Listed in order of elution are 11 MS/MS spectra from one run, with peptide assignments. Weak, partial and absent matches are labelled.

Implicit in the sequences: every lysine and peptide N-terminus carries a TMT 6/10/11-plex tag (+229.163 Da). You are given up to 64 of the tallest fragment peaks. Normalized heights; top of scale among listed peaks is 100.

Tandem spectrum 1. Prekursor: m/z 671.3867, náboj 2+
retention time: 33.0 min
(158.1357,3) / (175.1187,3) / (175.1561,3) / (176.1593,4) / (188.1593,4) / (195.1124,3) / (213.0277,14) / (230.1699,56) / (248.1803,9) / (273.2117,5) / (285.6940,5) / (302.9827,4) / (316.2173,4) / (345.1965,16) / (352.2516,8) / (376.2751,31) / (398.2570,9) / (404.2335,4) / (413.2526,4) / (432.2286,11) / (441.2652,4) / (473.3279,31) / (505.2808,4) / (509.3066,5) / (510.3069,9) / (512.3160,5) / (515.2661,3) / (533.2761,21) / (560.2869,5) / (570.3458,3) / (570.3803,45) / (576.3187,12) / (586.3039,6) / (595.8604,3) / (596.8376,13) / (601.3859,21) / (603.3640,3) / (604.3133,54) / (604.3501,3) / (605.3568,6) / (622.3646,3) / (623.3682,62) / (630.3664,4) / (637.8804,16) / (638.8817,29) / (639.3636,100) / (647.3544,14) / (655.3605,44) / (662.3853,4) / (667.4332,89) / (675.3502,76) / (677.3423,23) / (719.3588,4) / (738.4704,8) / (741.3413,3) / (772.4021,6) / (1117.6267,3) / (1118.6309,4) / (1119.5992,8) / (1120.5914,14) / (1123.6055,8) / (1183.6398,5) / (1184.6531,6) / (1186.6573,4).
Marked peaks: -
Suggested sequence: no confident match
Precursor neutral mass: 1340.759 Da

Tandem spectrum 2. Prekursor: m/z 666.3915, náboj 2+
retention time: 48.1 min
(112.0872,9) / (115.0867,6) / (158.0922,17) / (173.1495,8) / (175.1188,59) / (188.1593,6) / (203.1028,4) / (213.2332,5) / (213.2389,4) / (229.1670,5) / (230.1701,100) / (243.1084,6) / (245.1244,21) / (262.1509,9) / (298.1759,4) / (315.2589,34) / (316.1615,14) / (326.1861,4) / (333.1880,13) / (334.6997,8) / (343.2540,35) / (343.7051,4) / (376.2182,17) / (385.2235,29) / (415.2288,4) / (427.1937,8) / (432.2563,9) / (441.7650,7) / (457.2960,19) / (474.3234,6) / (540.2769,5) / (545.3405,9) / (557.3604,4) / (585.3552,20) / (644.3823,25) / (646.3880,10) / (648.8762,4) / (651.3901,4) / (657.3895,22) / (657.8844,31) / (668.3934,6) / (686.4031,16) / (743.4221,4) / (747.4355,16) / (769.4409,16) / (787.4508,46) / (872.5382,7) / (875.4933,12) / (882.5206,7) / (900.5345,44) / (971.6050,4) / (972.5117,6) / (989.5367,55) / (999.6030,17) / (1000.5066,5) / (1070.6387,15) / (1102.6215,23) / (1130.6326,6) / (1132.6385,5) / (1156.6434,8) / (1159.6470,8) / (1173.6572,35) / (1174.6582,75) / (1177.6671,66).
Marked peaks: y1+ = 175.1188, y2+ = 262.1509, y3+ = 333.1880, y4+ = 432.2563, y5+ = 545.3405, y6+ = 646.3880, y7+ = 747.4355, y8+ = 875.4933, y9+ = 989.5367, b1+ = 343.2540, b2+ = 457.2960, b3+ = 585.3552, b4+ = 686.4031, b5+ = 787.4508, b6+ = 900.5345, b7+ = 999.6030, b8+ = 1070.6387, y1-NH3+ = 158.0922, y2-NH3+ = 245.1244, y3-NH3+ = 316.1615, y4-NH3+ = 415.2288, y9-NH3+ = 972.5117, b4-H2O+ = 668.3934, b5-H2O+ = 769.4409, b6-H2O+ = 882.5206, a1+ = 315.2589, a3+ = 557.3604, a6+ = 872.5382, a7+ = 971.6050, prec-H2O++ = 657.3895, prec-NH3++ = 657.8844, internal-TT = 203.1028, internal-NQ = 243.1084, R-NH3 immonium = 112.0872, tag ion = 230.1701
Suggested sequence: LNQTTLVASR (good)
Precursor neutral mass: 1330.768 Da

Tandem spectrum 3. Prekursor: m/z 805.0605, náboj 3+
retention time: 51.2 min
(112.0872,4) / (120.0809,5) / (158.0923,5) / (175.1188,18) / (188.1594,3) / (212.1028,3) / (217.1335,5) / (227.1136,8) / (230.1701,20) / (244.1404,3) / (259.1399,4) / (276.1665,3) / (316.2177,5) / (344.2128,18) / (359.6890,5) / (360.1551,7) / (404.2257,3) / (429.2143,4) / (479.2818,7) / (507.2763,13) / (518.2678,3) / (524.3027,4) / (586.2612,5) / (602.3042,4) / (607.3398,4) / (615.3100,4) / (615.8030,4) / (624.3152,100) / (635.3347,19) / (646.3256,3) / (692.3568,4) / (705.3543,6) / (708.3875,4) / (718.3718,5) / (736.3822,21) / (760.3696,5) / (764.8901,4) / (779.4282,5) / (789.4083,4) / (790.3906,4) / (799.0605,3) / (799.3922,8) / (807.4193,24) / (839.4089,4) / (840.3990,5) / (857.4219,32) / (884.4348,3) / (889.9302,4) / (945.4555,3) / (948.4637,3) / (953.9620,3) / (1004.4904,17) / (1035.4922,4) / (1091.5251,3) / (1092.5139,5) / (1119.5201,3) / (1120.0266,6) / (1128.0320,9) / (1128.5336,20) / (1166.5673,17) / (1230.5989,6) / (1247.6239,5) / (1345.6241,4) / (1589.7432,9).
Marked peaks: -
Suggested sequence: not identified
Precursor neutral mass: 2412.160 Da

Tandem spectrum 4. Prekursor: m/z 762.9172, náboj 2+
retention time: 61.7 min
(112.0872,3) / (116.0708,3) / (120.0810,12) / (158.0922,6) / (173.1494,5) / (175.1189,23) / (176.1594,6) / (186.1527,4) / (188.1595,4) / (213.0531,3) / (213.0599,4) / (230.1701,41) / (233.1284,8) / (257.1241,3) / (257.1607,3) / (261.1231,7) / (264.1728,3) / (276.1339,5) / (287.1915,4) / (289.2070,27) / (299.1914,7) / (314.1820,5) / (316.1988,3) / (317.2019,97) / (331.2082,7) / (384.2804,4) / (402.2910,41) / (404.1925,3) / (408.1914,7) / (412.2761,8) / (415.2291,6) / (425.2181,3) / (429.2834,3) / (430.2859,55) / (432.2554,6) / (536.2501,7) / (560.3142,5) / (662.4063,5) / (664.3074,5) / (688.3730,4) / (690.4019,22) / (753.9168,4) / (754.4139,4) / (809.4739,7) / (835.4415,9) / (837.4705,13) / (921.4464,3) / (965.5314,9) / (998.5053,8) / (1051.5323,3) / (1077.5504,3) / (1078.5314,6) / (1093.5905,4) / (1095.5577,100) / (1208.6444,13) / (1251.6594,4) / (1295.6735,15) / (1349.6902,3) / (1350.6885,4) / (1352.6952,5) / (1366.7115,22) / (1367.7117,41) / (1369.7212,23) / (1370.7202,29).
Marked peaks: -
Suggested sequence: no peptide assigned
Precursor neutral mass: 1523.820 Da

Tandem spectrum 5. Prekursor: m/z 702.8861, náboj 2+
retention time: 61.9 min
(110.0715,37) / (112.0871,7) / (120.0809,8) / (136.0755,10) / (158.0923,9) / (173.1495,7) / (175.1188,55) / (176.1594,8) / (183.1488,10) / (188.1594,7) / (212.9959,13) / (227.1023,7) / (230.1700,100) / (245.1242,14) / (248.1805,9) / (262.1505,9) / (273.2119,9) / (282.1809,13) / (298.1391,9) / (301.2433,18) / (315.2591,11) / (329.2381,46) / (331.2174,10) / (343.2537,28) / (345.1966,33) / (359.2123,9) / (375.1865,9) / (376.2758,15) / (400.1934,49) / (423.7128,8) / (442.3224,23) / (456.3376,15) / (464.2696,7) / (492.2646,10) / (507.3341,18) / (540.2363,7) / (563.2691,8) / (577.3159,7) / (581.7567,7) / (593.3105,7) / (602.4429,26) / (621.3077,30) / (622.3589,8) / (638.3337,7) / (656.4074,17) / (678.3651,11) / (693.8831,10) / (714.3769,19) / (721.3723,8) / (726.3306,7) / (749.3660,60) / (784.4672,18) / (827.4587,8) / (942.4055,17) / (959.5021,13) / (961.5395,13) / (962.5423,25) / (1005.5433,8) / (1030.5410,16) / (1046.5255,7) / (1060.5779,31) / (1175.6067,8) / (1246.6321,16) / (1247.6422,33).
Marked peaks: y1+ = 175.1188, y2+ = 262.1505, y5+ = 593.3105, b1+ = 359.2123, b6+ = 959.5021, b7+ = 1030.5410, y1-NH3+ = 158.0923, y2-NH3+ = 245.1242, a1+ = 331.2174, prec-H2O++ = 693.8831, R-NH3 immonium = 112.0871, tag ion = 230.1700
Suggested sequence: EVPRTM(ox)ALSR (fair)
Precursor neutral mass: 1403.758 Da

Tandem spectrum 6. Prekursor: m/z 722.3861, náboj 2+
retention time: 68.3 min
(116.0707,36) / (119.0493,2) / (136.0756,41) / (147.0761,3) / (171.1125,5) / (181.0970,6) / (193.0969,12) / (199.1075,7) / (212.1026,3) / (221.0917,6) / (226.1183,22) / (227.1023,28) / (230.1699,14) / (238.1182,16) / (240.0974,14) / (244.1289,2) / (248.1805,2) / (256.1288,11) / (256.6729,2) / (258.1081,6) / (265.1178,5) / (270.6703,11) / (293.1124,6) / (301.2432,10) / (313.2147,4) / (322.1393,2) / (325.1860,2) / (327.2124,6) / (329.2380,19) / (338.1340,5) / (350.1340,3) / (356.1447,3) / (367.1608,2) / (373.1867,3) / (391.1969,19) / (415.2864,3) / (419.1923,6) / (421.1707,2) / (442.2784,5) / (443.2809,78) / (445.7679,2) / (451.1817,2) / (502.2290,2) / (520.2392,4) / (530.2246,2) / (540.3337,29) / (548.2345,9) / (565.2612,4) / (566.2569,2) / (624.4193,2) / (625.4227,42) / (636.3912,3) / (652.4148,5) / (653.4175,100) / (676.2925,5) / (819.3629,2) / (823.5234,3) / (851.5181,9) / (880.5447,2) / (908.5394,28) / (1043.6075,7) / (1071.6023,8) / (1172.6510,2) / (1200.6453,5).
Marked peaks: -
Suggested sequence: none found
Precursor neutral mass: 1442.758 Da

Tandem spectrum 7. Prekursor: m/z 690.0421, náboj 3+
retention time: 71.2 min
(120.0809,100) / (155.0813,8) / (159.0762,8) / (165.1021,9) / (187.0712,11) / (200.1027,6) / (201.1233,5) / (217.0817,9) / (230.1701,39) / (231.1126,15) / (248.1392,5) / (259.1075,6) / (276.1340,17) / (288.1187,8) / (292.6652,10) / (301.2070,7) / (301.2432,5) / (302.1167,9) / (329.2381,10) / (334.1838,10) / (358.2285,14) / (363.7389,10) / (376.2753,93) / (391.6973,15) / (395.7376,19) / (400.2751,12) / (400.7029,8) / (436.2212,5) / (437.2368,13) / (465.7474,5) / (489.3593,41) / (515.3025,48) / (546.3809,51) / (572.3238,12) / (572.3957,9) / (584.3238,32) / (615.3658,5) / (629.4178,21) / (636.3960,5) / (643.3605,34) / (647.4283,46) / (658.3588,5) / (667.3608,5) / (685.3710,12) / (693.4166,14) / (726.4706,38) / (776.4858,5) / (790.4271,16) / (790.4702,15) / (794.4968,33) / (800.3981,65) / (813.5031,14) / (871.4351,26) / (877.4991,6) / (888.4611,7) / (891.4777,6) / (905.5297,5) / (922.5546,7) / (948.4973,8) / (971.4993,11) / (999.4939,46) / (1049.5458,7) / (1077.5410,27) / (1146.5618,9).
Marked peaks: y1+ = 376.2753, y2+ = 489.3593, y3+ = 546.3809, b3+ = 584.3238, b4+ = 685.3710, b4-H2O+ = 667.3608, tag ion = 230.1701
Suggested sequence: EPQTTVVHNATDGIK (tentative)
Precursor neutral mass: 2067.104 Da

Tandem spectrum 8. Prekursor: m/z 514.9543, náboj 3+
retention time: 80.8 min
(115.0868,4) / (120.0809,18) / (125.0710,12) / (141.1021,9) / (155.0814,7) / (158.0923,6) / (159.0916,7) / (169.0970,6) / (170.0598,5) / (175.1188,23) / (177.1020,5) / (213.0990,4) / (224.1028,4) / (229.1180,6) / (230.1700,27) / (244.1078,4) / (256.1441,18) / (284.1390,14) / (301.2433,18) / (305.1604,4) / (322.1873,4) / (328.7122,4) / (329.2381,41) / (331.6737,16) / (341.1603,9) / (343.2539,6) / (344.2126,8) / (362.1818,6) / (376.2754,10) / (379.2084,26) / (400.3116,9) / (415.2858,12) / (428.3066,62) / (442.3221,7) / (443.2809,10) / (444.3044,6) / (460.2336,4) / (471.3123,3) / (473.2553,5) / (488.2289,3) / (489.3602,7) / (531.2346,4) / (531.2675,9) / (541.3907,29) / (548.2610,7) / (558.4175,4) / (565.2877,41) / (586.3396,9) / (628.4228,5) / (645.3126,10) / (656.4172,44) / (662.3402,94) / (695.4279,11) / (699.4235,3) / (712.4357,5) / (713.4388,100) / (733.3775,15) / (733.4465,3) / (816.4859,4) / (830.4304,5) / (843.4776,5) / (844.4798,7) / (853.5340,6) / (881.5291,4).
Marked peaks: -
Suggested sequence: not identified
Precursor neutral mass: 1541.841 Da

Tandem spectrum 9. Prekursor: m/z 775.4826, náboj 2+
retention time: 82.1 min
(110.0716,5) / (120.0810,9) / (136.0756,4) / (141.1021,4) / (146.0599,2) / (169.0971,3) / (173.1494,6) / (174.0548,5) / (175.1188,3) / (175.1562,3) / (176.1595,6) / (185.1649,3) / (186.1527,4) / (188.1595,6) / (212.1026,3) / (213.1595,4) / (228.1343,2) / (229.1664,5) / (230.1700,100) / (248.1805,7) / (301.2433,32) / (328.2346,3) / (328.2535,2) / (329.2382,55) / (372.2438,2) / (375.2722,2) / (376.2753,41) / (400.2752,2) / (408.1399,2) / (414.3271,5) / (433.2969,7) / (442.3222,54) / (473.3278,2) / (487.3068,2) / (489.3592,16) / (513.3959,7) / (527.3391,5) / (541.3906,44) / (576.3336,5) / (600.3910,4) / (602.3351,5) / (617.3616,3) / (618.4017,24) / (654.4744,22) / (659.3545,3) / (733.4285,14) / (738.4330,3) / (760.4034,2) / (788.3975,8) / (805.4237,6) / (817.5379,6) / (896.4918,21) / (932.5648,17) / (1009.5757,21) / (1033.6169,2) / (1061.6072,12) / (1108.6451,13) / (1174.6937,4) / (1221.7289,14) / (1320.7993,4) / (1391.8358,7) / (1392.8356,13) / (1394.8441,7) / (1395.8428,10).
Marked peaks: y1+ = 376.2753, y2+ = 489.3592, y8+ = 1108.6451, y9+ = 1221.7289, b1+ = 329.2382, b2+ = 442.3222, b8+ = 1061.6072, b9+ = 1174.6937, a1+ = 301.2433, a2+ = 414.3271, a8+ = 1033.6169, Y immonium = 136.0756, tag ion = 230.1700
Suggested sequence: VIYLQGSALK (speculative); else VIYQLGSALK (speculative)
The peaks leave doubt about the order of one residue pair.
Precursor neutral mass: 1548.951 Da

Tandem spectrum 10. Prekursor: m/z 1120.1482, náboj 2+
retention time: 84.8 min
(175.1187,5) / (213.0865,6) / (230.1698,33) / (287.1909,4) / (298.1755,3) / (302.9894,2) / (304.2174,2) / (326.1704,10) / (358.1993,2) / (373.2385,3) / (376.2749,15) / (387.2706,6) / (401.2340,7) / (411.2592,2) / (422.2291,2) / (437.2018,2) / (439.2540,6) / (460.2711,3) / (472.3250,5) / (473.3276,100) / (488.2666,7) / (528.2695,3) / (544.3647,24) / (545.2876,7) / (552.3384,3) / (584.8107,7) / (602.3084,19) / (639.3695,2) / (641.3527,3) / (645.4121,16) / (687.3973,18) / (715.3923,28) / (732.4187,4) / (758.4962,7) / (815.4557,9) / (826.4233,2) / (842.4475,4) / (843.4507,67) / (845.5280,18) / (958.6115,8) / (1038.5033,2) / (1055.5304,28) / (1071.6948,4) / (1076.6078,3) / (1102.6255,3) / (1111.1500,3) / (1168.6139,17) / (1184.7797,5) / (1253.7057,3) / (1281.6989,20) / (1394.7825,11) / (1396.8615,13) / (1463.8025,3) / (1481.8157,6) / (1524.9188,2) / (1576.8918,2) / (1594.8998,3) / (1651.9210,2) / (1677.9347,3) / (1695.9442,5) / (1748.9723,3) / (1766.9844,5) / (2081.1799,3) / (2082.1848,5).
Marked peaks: y1+ = 376.2749, y2+ = 473.3276, b12+ = 1766.9844, b12-H2O+ = 1748.9723, prec-H2O++ = 1111.1500, tag ion = 230.1698
Suggested sequence: LSLGTPEPQQKEPK (speculative); else TAAPHSFVALWAPLFLLR (speculative)
More than one sequence is compatible with the scan.
Precursor neutral mass: 2238.282 Da

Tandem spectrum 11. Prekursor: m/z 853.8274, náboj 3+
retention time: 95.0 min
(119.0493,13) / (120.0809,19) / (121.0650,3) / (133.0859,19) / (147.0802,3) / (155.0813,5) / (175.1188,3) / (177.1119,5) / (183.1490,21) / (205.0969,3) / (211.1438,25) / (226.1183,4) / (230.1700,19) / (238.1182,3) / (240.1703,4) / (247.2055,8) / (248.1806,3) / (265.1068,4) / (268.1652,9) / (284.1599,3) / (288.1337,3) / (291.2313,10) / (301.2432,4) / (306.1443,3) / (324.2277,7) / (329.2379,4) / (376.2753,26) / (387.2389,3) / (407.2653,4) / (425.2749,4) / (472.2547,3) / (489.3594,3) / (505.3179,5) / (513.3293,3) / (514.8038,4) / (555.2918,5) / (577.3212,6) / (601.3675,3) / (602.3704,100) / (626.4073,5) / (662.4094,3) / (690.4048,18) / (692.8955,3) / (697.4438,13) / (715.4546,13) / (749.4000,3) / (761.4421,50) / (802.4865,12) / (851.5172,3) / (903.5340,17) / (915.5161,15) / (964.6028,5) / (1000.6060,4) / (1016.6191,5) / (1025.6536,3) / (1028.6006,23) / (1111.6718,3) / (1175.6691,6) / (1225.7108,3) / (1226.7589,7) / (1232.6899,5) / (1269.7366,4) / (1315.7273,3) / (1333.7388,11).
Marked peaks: -
Suggested sequence: not identified
Precursor neutral mass: 2558.460 Da

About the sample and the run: Organism: Equus caballus. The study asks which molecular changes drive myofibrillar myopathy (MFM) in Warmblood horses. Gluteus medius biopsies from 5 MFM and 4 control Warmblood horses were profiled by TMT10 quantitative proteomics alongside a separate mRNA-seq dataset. The sample: strain: Warmblood; material: gluteus medius muscle; mixed groups: myofibrillar myopathy and control horses in one TMT10 set; extract: RIPA buffer protein extract, tryptic peptides. Protease used: trypsin. Which instrument? Q Exactive HF.